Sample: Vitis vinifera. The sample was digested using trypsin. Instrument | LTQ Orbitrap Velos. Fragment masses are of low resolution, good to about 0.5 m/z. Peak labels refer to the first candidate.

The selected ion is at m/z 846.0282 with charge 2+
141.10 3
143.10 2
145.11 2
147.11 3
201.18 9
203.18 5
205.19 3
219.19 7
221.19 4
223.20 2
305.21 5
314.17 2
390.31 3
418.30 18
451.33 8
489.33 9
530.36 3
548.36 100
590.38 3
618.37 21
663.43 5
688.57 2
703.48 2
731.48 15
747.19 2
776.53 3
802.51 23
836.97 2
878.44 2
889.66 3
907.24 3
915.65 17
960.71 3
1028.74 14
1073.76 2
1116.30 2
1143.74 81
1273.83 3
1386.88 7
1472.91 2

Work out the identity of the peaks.
y1 +K[iTRAQ8plex] at 451.33; y2 +P at 548.36; y3 +D at 663.43; y4 +I at 776.53; y5 +L at 889.66; y6 +A at 960.71; y7 +L at 1073.76; y9 +AE at 1273.83; b1 +[iTRAQ8plex]-L at 418.30; b2 +A at 489.33; b3 +E at 618.37; b4 +L at 731.48; b5 +A at 802.51; b6 +L at 915.65; b7 +I at 1028.74; b8 +D at 1143.74; y2-H2O at 530.36; a1 at 390.31; a3 at 590.38; a4 at 703.48

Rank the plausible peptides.
[iTRAQ8plex]-LAELALIDPK[iTRAQ8plex]
Probability correct: 99%
Could also be: none found

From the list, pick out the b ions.
b1, b2, b3, b4, b5, b6, b7 and b8.

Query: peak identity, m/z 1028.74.
It is b7 at m/z 1028.74: the first 7 residues (LAELALI), charge 1+.

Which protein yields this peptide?
Putative transcription factor PosF21 (POSF21_0, A0A438HVY6), residues 366 to 375; number of other genes with the same peptide: 5.